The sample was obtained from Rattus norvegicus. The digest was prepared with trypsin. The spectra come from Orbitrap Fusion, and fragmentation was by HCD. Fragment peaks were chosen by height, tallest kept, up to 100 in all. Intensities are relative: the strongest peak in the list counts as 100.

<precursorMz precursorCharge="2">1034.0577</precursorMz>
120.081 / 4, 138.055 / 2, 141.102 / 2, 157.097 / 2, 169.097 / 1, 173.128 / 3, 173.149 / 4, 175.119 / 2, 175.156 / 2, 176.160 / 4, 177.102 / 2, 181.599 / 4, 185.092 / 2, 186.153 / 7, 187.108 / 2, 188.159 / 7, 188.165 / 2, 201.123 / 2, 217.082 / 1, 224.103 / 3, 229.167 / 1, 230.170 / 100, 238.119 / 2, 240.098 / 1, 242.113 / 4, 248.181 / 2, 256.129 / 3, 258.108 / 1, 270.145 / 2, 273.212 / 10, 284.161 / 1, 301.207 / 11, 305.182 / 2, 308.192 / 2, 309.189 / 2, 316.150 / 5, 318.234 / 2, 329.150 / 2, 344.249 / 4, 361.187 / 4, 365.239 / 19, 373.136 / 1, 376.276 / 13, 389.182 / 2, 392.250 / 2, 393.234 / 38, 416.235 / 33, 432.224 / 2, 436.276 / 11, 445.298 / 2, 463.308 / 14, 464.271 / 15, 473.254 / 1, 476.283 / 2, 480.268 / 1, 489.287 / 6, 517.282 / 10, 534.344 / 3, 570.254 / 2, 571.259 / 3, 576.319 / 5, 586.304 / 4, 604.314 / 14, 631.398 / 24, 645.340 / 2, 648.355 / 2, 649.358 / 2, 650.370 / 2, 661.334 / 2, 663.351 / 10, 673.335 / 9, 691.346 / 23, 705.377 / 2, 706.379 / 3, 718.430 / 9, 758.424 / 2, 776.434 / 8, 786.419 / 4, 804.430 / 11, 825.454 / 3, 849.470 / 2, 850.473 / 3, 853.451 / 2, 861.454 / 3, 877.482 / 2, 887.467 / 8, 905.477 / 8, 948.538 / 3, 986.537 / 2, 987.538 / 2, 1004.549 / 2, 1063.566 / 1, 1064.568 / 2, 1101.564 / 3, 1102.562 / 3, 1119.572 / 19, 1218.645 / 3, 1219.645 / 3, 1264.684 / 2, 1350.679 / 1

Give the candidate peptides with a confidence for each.
[TMT6plex]-ADTSSLTVDVMSPASK[TMT6plex]
ID confidence: 0.99

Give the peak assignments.
230.17: cleaved tag
416.24: b2+
631.40: y4+
691.35: b5+
1119.57: b9+
604.31: b4+
463.31: y2+
376.28: y1+
804.43: b6+
301.21: b1+
517.28: b3+
663.35: a5+
273.21: a1+
673.34: b5-H2O+
718.43: y5+
887.47: b7-H2O+
905.48: b7+
776.43: a6+
489.29: a3+
576.32: a4+
316.15: int(TVD)
586.30: b4-H2O+
786.42: b6-H2O+
948.54: y7+
1219.65: b10+ iso1
1102.56: b9-H2O+ iso1
534.34: y3+
1101.56: b9-H2O+
256.13: int(SPA)
1218.65: b10+
173.13: int(SL-CO)
849.47: y6+
1004.55: b8+
877.48: a7+
185.09: int(SP)
157.10: int(SP-CO)
141.10: int(PA-CO)
238.12: int(SPA-H2O)
986.54: b8-H2O+
445.30: y2-H2O+
201.12: int(SL)
1063.57: y8+
169.10: int(PA)
217.08: int(DT)

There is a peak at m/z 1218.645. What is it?
m/z: 1218.645 | Ion: b10+ | Description: the first 10 residues (ADTSSLTVDV), charge 1+

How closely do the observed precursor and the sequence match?
Using the theoretical m/z of 1034.0558, one obtains an error of +1.8 ppm.

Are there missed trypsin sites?
Missed sites: 0.

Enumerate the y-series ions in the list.
y1, y2, y3, y4, y5, y6, y7 and y8.